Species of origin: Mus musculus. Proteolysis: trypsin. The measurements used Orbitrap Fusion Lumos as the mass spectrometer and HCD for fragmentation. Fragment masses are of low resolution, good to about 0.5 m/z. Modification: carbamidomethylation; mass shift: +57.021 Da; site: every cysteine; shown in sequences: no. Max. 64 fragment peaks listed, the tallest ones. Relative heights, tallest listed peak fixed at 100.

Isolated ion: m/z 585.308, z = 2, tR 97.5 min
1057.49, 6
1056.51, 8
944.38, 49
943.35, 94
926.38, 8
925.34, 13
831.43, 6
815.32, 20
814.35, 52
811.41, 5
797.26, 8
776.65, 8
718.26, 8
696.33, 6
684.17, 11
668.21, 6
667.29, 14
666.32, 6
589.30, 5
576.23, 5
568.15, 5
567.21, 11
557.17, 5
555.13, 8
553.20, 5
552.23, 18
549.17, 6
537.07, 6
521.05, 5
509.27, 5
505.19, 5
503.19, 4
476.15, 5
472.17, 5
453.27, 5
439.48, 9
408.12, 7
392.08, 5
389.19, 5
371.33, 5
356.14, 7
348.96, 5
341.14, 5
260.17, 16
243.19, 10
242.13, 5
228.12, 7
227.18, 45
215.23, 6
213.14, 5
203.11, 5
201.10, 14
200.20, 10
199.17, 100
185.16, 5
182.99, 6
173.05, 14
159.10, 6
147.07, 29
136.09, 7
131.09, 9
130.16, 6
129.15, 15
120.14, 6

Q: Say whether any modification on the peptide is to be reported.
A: No, none to report.

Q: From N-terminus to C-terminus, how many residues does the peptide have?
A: 9 residues in total.

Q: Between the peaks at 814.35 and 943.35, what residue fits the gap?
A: For a gap of 129.00, the match is glutamate (E), with residue mass 129.04.

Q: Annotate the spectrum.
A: 147.07 = y1 +K, 260.17 = y2 +I, 389.19 = y3 +E, 552.23 = y4 +Y, 667.29 = y5 +D, 814.35 = y6 +F, 943.35 = y7 +E, 472.17 = y7^2+, 1056.51 = y8 +L, 227.18 = b2 +IL, 356.14 = b3 +E, 503.19 = b4 +F, 129.15 = y1-18, 242.13 = y2-18, 243.19 = y2-17, 797.26 = y6-17, 925.34 = y7-18, 199.17 = a2, 576.23 = p-18^2+, 120.14 = Imm-F, 136.09 = Imm-Y, 553.20 = y4 isotope, 668.21 = y5 isotope, 815.32 = y6 isotope, 944.38 = y7 isotope, 1057.49 = y8 isotope

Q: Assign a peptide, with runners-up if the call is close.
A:
1. ILEFDYEIK, probability 99%

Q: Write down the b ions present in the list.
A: b2, b3 and b4.